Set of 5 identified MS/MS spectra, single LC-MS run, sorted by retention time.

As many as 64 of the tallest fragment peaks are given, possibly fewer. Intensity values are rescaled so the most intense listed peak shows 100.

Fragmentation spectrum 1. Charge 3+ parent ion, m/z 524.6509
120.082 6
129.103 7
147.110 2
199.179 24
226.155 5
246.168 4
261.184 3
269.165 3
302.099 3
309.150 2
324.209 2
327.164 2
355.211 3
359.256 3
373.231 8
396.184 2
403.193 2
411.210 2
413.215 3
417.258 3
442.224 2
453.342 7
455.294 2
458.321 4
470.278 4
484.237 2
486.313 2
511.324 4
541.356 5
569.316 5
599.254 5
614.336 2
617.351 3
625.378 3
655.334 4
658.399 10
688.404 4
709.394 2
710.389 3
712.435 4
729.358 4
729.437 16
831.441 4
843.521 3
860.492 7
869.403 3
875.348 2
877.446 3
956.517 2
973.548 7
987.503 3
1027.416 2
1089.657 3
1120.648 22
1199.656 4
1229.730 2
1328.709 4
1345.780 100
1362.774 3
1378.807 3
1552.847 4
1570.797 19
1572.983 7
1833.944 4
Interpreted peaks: 147.110 (y1 +K); 359.256 (y3 +LV); 658.399 (y6 +NGQ); 729.437 (y7 +A); 860.492 (y8 +M); 973.548 (y9 +L); 1120.648 (y10 +F); 1345.780 (y12 +PK); 843.521 (b7); 129.103 (y1-18); 956.517 (y9-17); 1328.709 (y12-17); 199.179 (a2); 226.155 (internal-PK); 373.231 (internal-PKF); 413.215 (internal-NGQL); 486.313 (internal-IPKF); 617.351 (internal-PKFLM); 120.082 (imm F)
Match: LIPKFLMANGQLVK (prob. 0.99)
Elemental formula: C74H126N18O17S
Calculated mass: 1570.9269 Da
Precursor mass error: +2.5 ppm

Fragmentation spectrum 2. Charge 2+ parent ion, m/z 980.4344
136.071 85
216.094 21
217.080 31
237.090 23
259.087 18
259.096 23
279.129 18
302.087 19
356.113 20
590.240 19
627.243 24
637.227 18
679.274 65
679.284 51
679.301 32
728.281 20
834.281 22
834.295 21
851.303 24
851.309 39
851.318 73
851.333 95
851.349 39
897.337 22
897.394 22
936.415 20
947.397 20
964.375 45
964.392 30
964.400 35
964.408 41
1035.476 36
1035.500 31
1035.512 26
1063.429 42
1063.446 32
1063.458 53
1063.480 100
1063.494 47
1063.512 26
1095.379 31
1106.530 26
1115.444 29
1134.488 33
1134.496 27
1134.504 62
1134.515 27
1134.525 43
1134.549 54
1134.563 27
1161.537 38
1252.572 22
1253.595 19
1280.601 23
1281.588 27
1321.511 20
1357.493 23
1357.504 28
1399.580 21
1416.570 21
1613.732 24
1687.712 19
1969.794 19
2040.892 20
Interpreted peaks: 679.284 (y6); 897.394 (y8 +AF); 679.274 (b5); 851.318 (b7 +GD); 964.400 (b8 +L); 1063.480 (b9 +V); 1134.504 (b10 +A); 1281.588 (b11 +F); 834.295 (b7-17); 947.397 (b8-17); 936.415 (a8); 1035.476 (a9); 1106.530 (a10); 1253.595 (a11)
Match: YRDEDGDLVAFSSDEEL (prob. 0.90)
Elemental formula: C83H122N20O35
Calculated mass: 1958.8381 Da
Precursor mass error: +8.2 ppm
Protein's organism: Homo sapiens

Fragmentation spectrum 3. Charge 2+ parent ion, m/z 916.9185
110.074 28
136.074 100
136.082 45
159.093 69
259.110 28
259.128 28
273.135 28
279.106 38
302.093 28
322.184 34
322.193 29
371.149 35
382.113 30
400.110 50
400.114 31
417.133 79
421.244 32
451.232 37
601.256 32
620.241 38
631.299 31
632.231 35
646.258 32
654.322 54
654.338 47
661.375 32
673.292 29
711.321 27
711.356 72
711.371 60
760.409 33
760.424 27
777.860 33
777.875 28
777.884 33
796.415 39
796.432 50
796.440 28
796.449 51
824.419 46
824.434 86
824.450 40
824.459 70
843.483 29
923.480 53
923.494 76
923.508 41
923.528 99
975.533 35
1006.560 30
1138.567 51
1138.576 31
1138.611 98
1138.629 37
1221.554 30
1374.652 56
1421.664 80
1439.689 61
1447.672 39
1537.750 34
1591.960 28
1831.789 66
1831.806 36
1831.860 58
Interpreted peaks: 923.494 (b8); 1138.576 (b10 +TN); 1439.689 (b12 +WD); 777.860 (b13^2 +D); 654.322 (b11-17^2); 417.133 (internal-WDD); 136.074 (imm Y); 159.093 (imm W)
Match: YPIEHGIITNWDDME (prob. 0.90)
Elemental formula: C82H117N19O27S
Calculated mass: 1831.8087 Da
Precursor mass error: +7.5 ppm

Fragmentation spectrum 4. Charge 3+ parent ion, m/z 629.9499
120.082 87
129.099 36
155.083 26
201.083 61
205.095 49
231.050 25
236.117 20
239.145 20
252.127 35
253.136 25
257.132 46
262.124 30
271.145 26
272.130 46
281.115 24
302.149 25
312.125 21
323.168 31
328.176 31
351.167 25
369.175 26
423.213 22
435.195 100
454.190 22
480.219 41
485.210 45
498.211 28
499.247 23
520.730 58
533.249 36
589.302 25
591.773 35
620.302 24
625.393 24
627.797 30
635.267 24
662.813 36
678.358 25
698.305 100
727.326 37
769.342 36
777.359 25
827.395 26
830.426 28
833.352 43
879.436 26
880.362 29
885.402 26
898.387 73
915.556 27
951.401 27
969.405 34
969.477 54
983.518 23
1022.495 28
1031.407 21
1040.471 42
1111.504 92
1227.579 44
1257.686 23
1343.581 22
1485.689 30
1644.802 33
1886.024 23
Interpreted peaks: 281.115 (y2 +FD); 435.195 (y4 +PG); 635.267 (y6 +AE); 777.359 (y8 +AA); 369.175 (b4); 498.211 (b5 +E); 698.305 (b7 +AE); 769.342 (b8 +A); 898.387 (b9 +E); 969.405 (b10 +A); 1040.471 (b11 +A); 1111.504 (b12 +A); 351.167 (b4-18); 480.219 (b5-18); 880.362 (b9-18); 951.401 (b10-18); 272.130 (internal-AAE); 302.149 (internal-PGF); 120.082 (imm F)
Match: EPAAEAEAEAAAAAAEPGFD (prob. 0.99)
Elemental formula: C80H118N20O33
Calculated mass: 1886.8170 Da
Precursor mass error: +5.7 ppm
Protein's organism: Homo sapiens

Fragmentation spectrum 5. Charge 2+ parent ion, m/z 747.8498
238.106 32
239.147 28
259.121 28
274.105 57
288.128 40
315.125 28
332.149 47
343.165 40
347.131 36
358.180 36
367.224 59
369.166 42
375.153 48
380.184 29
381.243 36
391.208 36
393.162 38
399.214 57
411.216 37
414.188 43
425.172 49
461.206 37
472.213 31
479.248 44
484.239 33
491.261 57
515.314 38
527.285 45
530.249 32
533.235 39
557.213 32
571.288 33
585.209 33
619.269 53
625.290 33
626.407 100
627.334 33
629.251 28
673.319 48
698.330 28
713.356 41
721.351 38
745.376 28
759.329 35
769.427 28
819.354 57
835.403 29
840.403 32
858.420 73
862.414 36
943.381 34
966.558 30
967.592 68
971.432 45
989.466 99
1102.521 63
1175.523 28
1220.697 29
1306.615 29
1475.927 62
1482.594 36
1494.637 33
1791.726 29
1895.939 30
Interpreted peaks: 393.162 (y4); 399.214 (b4); 527.285 (b6 +GA); 858.420 (b9 +DCI); 989.466 (b10 +M); 1102.521 (b11 +L); 288.128 (y3-18); 375.153 (y4-18); 619.269 (y6-18); 1306.615 (y13-18); 840.403 (b9-18); 971.432 (b10-18); 274.105 (internal-SGE)
Match: AVLDGADCIMLSGET (prob. 0.90)
Elemental formula: C61H103N15O24S2
Calculated mass: 1493.6742 Da
Precursor mass error: +7.3 ppm

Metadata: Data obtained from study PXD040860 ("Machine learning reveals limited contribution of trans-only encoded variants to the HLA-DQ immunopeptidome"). Sample organism: Homo sapiens. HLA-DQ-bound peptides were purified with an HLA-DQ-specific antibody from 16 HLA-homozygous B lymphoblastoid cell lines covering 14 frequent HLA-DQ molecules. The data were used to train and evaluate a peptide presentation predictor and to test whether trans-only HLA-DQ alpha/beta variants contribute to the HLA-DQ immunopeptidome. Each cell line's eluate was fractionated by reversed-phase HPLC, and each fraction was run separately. Recorded for this sample: run type: fraction series; strain: IHW09075; material: HLA-homozygous B lymphoblastoid cells; medium: RPMI with 15% fetal bovine serum and sodium pyruvate; extract: HLA-DQ-bound peptides (SPVL3 antibody affinity eluate); fraction: RP-HPLC fraction 23. The peptides under study were measured in the absence of a protease digestion step. Which instrument? TripleTOF 5600.